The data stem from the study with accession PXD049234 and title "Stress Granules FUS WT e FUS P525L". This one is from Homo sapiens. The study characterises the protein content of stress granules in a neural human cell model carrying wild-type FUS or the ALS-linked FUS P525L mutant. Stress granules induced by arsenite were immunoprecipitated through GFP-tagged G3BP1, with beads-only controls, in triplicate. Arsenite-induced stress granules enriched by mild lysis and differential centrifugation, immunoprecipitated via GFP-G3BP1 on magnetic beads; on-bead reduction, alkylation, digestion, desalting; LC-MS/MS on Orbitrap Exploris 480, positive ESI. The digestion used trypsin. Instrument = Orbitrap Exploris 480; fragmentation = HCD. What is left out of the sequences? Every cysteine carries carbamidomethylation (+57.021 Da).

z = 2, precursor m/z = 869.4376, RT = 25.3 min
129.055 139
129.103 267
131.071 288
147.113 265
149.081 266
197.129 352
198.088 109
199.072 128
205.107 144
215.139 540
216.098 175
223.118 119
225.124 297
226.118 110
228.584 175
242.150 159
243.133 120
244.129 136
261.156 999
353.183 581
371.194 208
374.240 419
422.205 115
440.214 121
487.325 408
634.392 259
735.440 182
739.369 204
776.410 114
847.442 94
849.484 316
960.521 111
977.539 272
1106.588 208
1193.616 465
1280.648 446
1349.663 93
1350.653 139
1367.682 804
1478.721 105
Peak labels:
147.113 y1 +K
261.156 y2 +N
374.240 y3 +I
487.325 y4 +L
634.392 y5 +F
735.440 y6 +T
849.484 y7 +N
977.539 y8 +Q
1106.588 y9 +E
1193.616 y10 +S
1280.648 y11 +S
1367.682 y12 +S
243.133 b2 +EL
371.194 b3 +Q
129.103 y1-H2O
244.129 y2-NH3
960.521 y8-NH3
1349.663 y12-H2O
1350.653 y12-NH3
1478.721 y13-NH3
739.369 y13-H2O(2+)
225.124 b2-H2O
353.183 b3-H2O
440.214 b4-H2O
215.139 a2
198.088 int QS-H2O
216.098 int QS
242.150 int LQ
Rank 1: ELQSSSEQNTFLINK (confidence 0.99)
Modified residues: none
Chemical formula: C74H120N20O28
Monoisotopic mass: 1736.8581 Da
Error: +1.5 ppm
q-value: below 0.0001
Protein: Centrosomal protein of 83 kDa (CEP83, Q9Y592)
Protein positions: 283-297
Organism: Homo sapiens
Stretches of unproven order: E1-L2